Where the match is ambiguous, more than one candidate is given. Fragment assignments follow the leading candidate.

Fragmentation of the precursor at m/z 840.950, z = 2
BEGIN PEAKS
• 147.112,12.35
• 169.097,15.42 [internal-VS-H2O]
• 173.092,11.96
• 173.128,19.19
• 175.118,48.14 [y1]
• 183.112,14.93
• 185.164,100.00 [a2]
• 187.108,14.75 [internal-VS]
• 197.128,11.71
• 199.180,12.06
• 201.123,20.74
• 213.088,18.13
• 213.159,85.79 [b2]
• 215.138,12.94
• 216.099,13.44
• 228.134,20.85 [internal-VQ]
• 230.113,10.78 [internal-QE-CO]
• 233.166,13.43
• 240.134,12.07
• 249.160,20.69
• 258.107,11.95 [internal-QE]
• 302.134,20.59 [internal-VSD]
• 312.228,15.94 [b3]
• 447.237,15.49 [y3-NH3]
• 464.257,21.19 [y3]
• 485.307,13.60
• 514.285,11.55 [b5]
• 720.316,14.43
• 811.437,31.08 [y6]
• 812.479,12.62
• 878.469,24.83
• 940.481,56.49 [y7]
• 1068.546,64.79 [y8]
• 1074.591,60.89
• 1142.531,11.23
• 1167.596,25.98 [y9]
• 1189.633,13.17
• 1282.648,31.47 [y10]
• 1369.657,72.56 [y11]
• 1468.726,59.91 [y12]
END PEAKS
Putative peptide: VIVSDVQESFIW(kyn)VR 0.90
Chemical formula: C77H121N19O23 | Bond coverage: 9 of 13 | Measured neutral mass: 1679.885 Da

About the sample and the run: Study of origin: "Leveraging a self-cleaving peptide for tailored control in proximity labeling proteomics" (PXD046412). Sample origin: Homo sapiens. Conditions of this sample: material: cells; extract: streptavidin pull-down of biotinylated proteins. Digestion: trypsin. Acquisition was done on Q Exactive HF. Peaks come from MaxQuant's processed lists, in which most multiply charged fragments are given as 1+.